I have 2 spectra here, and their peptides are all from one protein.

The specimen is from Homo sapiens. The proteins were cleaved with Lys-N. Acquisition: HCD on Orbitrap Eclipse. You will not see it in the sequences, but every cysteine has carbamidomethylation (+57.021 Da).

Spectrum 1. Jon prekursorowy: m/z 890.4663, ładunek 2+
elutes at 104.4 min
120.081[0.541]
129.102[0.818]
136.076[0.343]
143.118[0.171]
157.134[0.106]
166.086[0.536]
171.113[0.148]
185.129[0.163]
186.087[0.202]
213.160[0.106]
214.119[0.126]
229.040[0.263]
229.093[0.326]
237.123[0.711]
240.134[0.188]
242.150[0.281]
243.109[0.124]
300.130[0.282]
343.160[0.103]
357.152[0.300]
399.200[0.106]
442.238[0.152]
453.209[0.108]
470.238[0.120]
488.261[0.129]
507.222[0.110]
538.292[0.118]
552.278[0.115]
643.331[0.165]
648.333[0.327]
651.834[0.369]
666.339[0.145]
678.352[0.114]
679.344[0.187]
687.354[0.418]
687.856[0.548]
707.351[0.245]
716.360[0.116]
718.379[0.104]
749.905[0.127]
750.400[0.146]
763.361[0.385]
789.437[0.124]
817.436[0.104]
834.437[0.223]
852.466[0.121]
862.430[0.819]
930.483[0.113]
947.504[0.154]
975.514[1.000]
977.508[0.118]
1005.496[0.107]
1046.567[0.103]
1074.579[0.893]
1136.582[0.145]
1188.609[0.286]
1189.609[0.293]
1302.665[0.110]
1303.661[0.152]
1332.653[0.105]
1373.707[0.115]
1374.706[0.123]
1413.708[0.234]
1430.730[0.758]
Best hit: KEYGGLDVLVNNAGIAF
Assignment confidence: 0.99
What each peak is:
ion	m/z
b9	975.514
b10	1074.579
b8	862.430
b14	1430.730
y2	237.123
b13 2+ 13C	687.856
imm F	120.081
y1	166.086
b13 2+	687.354
b7	763.361
b12 2+	651.834
imm Y	136.076
b6	648.333
internal NN	229.093
internal NNAG	357.152
b11 13C	1189.609
b11	1188.609
internal NNA	300.130
internal AGI	242.150
b14-NH3 2+	707.351
b14-NH3	1413.708
a8	834.437
internal NA	186.087
b2-H2O	240.134
internal GL-CO	143.118
b12-NH3 2+	643.331
internal IA	185.129
b12 13C	1303.661
internal GL	171.113
b9 2+	488.261
internal VN	214.119
internal NAG	243.109
b13 13C	1374.706
b13	1373.707
b13-H2O 2+	678.352
b12	1302.665
internal VL	213.160
internal IA-CO	157.134
internal VNNA	399.200
internal GGLD	343.160

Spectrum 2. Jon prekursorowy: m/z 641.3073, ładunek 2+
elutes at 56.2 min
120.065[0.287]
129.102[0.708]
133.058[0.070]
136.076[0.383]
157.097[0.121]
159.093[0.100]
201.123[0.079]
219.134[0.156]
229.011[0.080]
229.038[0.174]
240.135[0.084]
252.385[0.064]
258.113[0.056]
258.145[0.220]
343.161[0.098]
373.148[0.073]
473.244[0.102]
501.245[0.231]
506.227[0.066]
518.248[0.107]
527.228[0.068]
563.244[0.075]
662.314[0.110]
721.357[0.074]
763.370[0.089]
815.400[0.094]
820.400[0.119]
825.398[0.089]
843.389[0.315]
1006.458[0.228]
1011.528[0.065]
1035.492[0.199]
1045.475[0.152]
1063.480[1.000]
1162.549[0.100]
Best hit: KEGWPSSAYGVT
Assignment confidence: 0.99
What each peak is:
ion	m/z
b10	1063.480
internal GV-CO	129.102
imm Y	136.076
b8	843.389
y1	120.065
b4	501.245
b9	1006.458
b2	258.145
a10	1035.492
y2	219.134
b10-H2O	1045.475
internal GV	157.097
imm W	159.093
b11	1162.549
internal PSSA	343.161
a8	815.400
b8-H2O	825.398
y8-H2O	763.370
b2-H2O	240.135
y2-H2O	201.123
internal PSSAYG	563.244
internal EGW	373.148
internal PSSAY	506.227

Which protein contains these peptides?
Carbonyl reductase [NADPH] 1 (CBR1, P16152).

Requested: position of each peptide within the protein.
KEYGGLDVLVNNAGIAF (79-95), KEGWPSSAYGVT (186-197).

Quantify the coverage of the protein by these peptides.
29/277 residues (10%).